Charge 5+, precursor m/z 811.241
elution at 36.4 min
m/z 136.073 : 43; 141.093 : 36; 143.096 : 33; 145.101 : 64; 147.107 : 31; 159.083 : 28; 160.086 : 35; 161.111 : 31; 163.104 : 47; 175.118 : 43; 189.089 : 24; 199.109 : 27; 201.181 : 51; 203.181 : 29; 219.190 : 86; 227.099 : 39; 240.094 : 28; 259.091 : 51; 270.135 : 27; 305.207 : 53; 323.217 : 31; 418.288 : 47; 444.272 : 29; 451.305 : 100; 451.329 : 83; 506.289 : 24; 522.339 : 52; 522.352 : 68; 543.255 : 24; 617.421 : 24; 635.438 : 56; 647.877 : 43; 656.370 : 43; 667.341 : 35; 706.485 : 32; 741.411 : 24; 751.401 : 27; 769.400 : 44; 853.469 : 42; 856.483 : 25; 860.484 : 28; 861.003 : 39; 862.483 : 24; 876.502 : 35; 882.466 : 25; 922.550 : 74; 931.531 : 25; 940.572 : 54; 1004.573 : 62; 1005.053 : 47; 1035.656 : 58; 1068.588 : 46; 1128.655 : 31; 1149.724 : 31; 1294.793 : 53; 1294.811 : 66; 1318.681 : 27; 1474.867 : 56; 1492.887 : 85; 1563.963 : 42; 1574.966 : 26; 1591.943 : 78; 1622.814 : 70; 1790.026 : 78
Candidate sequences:
  [iTRAQ8plex]-IK[iTRAQ8plex]VDTEPTVESAEQPEPASSTVIISEALAK[iTRAQ8plex]: very likely, 90%
Theoretical neutral mass: 4051.2345 Da
Share of listed intensity explained: 30%
Bond coverage: 11 of 29
Matched peaks:
  522.352 y(2)+
  635.438 y(3)+
  706.485 y(4)+
  861.003 b(10)++
  922.550 y(6)+
  931.531 b(12)-NH3++
  1004.573 b(13)++
  1035.656 y(7)+
  1068.588 b(14)++
  1294.793 b(6)+
  1474.867 b(8)-H2O+
  1492.887 b(8)+
  1563.963 a(9)+
  1591.943 b(9)+
  1790.026 b(11)-H2O+

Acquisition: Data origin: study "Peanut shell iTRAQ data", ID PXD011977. organism=Arachis hypogaea. Proteins were cut into peptides with trypsin. Data acquired on TripleTOF 5600.